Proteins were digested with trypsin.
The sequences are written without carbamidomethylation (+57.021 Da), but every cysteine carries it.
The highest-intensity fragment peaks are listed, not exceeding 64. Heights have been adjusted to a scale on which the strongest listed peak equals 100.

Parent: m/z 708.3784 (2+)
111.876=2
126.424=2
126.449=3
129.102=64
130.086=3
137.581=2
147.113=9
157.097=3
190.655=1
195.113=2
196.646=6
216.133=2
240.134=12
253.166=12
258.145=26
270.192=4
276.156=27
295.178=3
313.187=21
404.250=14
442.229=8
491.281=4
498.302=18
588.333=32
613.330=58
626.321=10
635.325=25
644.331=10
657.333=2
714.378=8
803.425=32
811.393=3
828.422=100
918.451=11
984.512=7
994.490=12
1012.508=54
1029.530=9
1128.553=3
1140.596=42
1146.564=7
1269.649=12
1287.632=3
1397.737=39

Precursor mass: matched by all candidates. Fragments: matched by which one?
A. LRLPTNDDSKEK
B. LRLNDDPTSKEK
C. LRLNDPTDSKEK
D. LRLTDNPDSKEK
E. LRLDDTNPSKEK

Candidate E. Compare the matched b and y ions: 10 for A, 10 for B, 10 for C, 10 for D and 17 for E.

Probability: 99%
Peak annotations: {"y1": 147.113, "y2": 276.156, "y3": 404.250, "y4": 491.281, "y5": 588.333, "y7": 803.425, "y8": 918.451, "y10": 1146.564, "b2": 270.192, "b4": 498.302, "b5": 613.330, "b6": 714.378, "b7": 828.422, "b9": 1012.508, "b10": 1140.596, "b11": 1269.649, "b11^2": 635.325, "y1-H2O": 129.102, "y1-NH3": 130.086, "y2-H2O": 258.145, "y10-H2O": 1128.553, "b2-NH3": 253.166, "b7-NH3": 811.393, "b9-H2O": 994.490, "b11-H2O^2": 626.321, "a9": 984.512, "int(SK)": 216.133, "int(PSK-H2O)": 295.178, "int(PSK)": 313.187, "int(PSKE)": 442.229}